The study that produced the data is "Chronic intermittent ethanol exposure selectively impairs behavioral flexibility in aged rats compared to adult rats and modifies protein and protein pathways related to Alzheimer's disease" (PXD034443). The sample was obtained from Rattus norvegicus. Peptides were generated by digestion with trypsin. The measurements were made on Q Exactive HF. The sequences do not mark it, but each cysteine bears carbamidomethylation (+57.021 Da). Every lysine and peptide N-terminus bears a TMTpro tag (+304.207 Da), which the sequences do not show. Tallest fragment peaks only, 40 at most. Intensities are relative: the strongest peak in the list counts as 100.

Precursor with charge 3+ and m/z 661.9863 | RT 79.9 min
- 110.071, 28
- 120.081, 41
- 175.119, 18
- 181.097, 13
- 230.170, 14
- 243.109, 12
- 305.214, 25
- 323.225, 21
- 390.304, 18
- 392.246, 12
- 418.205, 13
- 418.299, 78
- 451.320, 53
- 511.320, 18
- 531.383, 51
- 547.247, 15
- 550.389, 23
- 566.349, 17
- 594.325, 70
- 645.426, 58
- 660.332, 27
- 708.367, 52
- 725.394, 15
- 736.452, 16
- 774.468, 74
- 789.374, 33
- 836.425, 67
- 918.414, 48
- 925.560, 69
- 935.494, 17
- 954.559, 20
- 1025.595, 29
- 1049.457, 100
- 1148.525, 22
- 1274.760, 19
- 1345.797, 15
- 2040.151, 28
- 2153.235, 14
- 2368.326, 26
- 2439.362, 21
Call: SAMNQVMEELENER
Estimated confidence: very high, 99%
Chemical formula: C74[13C]7H135N21[15N]2O30S2; Calculated mass: 1982.9362 Da; Error: +0.4 ppm; Cleavages seen: 11 of 13; Neutral mass: 1982.937 Da
Peak assignments: {"y8": 1049.46, "b3": 594.33, "b5": 836.43, "b4": 708.37, "y7": 918.41, "y6": 789.37, "y5": 660.33, "tag ion": 305.21, "y9": 1148.53, "y1": 175.12, "b6": 935.49, "y4": 547.25, "y3": 418.21, "b1": 392.25}